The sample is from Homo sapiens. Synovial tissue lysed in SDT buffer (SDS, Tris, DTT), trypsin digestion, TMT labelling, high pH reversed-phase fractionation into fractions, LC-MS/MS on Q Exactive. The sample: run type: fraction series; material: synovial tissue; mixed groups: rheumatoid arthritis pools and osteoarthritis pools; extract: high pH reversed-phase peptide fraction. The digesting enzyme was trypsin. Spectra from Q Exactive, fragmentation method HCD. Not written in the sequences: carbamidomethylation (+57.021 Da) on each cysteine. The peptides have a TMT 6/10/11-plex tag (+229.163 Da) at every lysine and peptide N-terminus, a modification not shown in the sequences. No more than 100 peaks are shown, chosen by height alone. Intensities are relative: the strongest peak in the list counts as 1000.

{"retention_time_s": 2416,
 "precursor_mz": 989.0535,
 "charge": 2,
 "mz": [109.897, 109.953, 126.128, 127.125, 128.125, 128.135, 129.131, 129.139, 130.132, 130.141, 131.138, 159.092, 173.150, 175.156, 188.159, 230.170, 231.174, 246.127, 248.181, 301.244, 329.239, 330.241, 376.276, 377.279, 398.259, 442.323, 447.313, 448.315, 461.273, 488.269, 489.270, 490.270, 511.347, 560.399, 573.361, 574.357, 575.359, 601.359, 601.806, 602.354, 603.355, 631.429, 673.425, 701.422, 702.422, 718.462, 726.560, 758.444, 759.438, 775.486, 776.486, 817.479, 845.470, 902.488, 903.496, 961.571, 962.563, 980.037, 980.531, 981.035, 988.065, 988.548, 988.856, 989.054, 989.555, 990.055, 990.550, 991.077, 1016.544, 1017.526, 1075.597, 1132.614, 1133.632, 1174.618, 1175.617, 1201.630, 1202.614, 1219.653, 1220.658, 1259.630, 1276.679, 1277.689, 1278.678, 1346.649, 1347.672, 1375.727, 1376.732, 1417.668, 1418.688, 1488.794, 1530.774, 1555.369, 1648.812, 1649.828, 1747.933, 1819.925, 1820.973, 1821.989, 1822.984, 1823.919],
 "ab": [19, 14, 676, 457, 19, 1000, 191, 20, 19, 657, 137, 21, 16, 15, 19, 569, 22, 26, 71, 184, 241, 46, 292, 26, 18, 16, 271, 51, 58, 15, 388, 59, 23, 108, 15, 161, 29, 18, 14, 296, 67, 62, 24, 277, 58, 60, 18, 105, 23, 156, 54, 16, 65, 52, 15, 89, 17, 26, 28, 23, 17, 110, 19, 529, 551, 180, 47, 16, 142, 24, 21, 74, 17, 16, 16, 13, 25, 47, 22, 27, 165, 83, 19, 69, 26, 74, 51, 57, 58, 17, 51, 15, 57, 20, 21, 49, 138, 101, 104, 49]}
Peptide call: VCIVGSGNWGSAIAK (high, 99%)
Chemical formula: C82[13C]8H147N21[15N]2O24S; Theoretical neutral mass: 1976.0919 Da; Share of listed intensity explained: 88%; Cleavages seen: 14 of 14; Taxon: Homo sapiens; Neutral mass: 1976.092 Da; Residues whose order the peaks leave open: none
Annotated peaks: 376.276 [y1]; 447.313 [y2]; 560.399 [y3]; 631.429 [y4]; 718.462 [y5]; 775.486 [y6]; 961.571 [y7]; 1075.597 [y8]; 1132.614 [y9]; 1219.653 [y10]; 1276.679 [y11]; 1375.727 [y12]; 329.239 [b1]; 489.270 [b2]; 602.354 [b3]; 701.422 [b4]; 758.444 [b5]; 845.470 [b6]; 902.488 [b7]; 1016.544 [b8]; 1202.614 [b9]; 1259.630 [b10]; 1346.649 [b11]; 1530.774 [b13]; 1201.630 [y10-H2O]; 301.244 [a1]; 461.273 [a2]; 574.357 [a3]; 673.425 [a4]; 817.479 [a6]; 1174.618 [a9]; 980.037 [precursor-H2O^2+]; 989.054 [precursor^2+]; 159.092 [W immonium]; 230.170 [whole tag]; 126.128 [reporter]; 127.125 [reporter]; 128.125 [reporter]; 128.135 [reporter]; 129.131 [reporter]; 129.139 [reporter]; 130.132 [reporter]; 130.141 [reporter]; 131.138 [reporter]; 231.174 [whole tag isotope]; 330.241 [b1 isotope]; 377.279 [y1 isotope]; 448.315 [y2 isotope]; 490.270 [b2 isotope]; 575.359 [a3 isotope]; 603.355 [b3 isotope]; 702.422 [b4 isotope]; 776.486 [y6 isotope]; 903.496 [b7 isotope]; 980.531 [precursor-H2O^2+ isotope]; 981.035 [precursor-H2O^2+ 2nd isotope]; 989.555 [precursor^2+ isotope]; 990.055 [precursor^2+ 2nd isotope]; 990.550 [precursor^2+ 3rd isotope]; 1175.617 [a9 isotope]; 1220.658 [y10 isotope]; 1277.689 [y11 isotope]; 1376.732 [y12 isotope]